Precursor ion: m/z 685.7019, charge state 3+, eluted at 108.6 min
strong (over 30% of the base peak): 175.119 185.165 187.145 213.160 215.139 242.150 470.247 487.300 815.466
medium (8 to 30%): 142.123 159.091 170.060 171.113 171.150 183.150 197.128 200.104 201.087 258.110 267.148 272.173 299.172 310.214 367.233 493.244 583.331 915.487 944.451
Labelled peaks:
ion	m/z
y1 +R	175.119
y4 +GTH	470.247
y5 +I	583.331
b2 +LT	215.139
b2-18	197.128
b3-18	310.214
a2	187.145
internal LQG	299.172
Sequences that fit:
  LTLQGLLEGSVDM(ox)VIGTHR: 0.90
Formula: C88H151N25O29S
Calculated mass: 2054.0830 Da
Share of listed intensity explained: 35%
Bonds covered: 4 of 18
Protein: Transcription-repair-coupling factor (mfd, A0AAD3ZZ97)
Location: 728-746

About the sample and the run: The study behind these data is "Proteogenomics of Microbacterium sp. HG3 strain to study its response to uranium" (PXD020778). The sample was obtained from Microbacterium sp. Conditions of this sample: strain: HG3. Protease for the digest: trypsin. Spectra from Q Exactive HF.